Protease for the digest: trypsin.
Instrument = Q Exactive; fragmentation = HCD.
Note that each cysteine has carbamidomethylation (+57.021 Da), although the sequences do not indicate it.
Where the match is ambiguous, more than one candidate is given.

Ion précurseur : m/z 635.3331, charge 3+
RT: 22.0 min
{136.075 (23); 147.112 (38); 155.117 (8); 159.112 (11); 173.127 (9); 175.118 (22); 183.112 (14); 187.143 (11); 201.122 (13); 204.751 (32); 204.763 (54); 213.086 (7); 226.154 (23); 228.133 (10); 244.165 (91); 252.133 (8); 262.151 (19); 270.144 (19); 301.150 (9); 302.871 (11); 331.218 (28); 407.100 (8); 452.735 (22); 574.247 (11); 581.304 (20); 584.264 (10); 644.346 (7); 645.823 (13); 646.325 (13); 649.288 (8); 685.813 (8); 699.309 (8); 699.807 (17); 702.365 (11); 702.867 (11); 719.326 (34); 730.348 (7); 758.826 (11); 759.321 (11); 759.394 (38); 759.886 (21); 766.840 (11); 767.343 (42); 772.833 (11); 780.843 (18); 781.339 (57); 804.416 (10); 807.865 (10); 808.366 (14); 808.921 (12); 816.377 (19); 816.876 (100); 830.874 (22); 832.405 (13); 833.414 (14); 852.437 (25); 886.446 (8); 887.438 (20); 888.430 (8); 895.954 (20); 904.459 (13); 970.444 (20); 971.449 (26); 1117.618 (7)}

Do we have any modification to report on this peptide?
None.

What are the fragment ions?
m/z 175.118: y1
m/z 331.218: y2
m/z 644.346: y5
m/z 904.459: y7
m/z 452.735: y7++
m/z 581.304: y10++
m/z 645.823: y11++
m/z 702.365: y12++
m/z 759.394: y13++
m/z 808.921: y14++
m/z 852.437: y15++
m/z 895.954: y16++
m/z 201.122: b2
m/z 886.446: y7-H2O
m/z 887.438: y7-NH3
m/z 183.112: b2-H2O
m/z 270.144: b3-H2O
m/z 173.127: a2
m/z 301.150: int. SVN
m/z 574.247: int. PYPTD
m/z 730.348: int. PYPTDR
m/z 136.075: Imm-Y
m/z 646.325: y11++ iso1
m/z 702.867: y12++ iso1

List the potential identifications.
LSSVNLESAVPYPTDRR, probability 99%

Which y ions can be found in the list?
y1, y2, y5, y7, y10, y11, y12, y13, y14, y15 and y16.

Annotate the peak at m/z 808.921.
The identity of the m/z 808.921 peak is y14++: the last 14 residues (VNLESAVPYPTDRR), charge 2+.